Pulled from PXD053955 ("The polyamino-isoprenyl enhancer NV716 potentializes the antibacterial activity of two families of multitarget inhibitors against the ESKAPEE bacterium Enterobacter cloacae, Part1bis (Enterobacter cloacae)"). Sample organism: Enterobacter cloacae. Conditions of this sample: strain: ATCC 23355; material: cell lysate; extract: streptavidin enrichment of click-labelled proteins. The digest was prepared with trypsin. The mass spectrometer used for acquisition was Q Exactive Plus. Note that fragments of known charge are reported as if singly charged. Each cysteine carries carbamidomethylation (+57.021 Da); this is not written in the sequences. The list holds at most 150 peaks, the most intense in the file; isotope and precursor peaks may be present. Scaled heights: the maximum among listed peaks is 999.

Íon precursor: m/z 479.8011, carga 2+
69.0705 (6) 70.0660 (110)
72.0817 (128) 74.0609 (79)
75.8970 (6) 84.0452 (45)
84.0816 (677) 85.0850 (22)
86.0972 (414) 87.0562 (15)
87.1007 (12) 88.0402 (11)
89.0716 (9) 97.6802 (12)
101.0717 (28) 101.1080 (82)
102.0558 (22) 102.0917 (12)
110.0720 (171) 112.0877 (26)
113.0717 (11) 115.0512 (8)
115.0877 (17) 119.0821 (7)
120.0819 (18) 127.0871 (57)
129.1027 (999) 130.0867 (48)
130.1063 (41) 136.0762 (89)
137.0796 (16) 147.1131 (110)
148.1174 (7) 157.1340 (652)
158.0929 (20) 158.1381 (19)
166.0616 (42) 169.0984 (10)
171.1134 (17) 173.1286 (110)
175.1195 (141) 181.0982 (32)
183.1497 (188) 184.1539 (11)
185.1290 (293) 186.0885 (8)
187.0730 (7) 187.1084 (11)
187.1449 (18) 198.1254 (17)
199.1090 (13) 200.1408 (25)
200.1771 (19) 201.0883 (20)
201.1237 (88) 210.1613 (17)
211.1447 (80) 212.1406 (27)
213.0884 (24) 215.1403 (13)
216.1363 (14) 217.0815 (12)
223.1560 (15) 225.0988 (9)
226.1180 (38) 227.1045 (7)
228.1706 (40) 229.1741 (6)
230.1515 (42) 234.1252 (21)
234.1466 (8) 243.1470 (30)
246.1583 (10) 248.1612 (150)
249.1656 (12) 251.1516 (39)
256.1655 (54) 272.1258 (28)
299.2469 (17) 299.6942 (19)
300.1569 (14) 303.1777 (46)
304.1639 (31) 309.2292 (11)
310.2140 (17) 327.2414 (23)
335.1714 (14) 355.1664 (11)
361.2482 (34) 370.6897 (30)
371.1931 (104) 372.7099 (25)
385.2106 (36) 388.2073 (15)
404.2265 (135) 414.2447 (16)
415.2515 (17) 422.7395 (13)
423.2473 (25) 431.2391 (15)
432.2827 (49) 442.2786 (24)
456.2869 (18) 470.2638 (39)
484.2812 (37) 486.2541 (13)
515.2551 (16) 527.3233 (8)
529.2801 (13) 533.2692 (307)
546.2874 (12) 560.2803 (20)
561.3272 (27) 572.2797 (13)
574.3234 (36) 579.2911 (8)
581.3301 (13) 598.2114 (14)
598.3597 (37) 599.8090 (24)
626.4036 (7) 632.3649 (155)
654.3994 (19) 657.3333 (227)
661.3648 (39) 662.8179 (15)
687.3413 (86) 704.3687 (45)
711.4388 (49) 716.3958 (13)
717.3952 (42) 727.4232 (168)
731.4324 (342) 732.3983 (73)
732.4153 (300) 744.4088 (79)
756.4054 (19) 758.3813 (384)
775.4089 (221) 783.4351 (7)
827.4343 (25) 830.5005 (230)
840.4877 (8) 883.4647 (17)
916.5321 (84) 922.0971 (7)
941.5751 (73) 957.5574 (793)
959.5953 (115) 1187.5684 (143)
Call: KVVAEAITK (99%)
Mods: none
Elemental formula: C43H79N11O13
Theoretical neutral mass: 957.5859 Da
Explained intensity: 39%
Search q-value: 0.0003
Protein's organism: Enterobacter cloacae
Peak annotations: imm. V (72.0817) | imm. T (74.0609) | imm. E-H2O (84.0452) | imm. K-NH3 (84.0816) | imm. K-NH3 isotope (85.0850) | imm. L/I (86.0972) | imm. L/I isotope (87.1007) | a1 (101.1080) | imm. E (102.0558) | y1-H2O (129.1027) | y1-NH3 (130.0867) | y1-H2O isotope (130.1063) | y1 (147.1131) | y1 isotope (148.1174) | a2 (200.1771) | b2-H2O (210.1613) | b2-NH3 (211.1447) | b2 (228.1706) | b2 isotope (229.1741) | y2-H2O (230.1515) | y2 (248.1612) | y2 isotope (249.1656) | int AEA (272.1258) | a3 (299.2469) | int VAE (300.1569) | b3-H2O (309.2292) | b3-NH3 (310.2140) | b3 (327.2414) | y3 (361.2482) | int VAEA (371.1931) | int AEAI (385.2106) | y4-NH3 (415.2515) | y4 (432.2827) | b5 (527.3233) | y5 (561.3272) | b6-NH3 (581.3301) | b6 (598.3597) | y6 (632.3649) | b7 (711.4388) | y7 (731.4324) | y8 (830.5005)